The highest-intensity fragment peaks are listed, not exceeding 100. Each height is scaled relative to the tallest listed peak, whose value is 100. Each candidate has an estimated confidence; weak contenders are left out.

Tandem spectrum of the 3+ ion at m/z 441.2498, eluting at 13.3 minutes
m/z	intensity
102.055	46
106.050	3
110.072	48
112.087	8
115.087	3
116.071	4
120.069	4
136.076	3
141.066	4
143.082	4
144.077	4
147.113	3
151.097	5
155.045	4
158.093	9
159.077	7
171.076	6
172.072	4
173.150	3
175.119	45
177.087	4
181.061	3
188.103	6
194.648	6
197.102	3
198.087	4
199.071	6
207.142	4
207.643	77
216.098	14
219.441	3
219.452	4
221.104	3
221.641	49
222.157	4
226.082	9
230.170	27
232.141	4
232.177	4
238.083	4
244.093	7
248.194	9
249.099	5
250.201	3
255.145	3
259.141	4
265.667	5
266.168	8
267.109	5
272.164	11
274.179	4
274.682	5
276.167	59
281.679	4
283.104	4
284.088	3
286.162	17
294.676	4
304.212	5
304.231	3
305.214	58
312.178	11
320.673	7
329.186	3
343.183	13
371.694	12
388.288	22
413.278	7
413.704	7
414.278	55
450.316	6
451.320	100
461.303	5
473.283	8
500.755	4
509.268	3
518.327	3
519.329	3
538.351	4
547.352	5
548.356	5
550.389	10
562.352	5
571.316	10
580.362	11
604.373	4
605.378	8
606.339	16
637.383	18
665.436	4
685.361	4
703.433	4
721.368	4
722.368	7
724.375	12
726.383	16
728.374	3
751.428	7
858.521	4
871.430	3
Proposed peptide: [TMTpro]-HEGGGEK[TMTpro] - low, 60%; or [TMTpro]-HEGGEGK[TMTpro] - very low, 10%
What each peak is under the best match:
immonium E 102.055
immonium H 110.072
internal GGG 172.072
b1(2+) 221.641
internal EGG-18 226.082
y4(3+) 232.141
internal EGG 244.093
y2-18(2+) 281.679
b2(2+) 286.162
intact tag 305.214
b4(2+) 343.183
b5(2+) 371.694
a1 414.278
y1 451.320
y2-18 562.352
b2 571.316
y2 580.362
y3 637.383
b4 685.361
b5-18 724.375
y5 751.428
b6 871.430

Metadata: The sample under study is from Arabidopsis thaliana. Nine-day-old seedlings were lysed in SDT buffer, digested with trypsin by FASP, and 100 µg peptides per sample were TMT-labelled. The pooled peptides were fractionated and analysed by LC-MS/MS on a Q Exactive HF. The sample: material: seedlings; medium: MS solid medium. The digestion used trypsin. Which instrument and fragmentation? Q Exactive HF and HCD.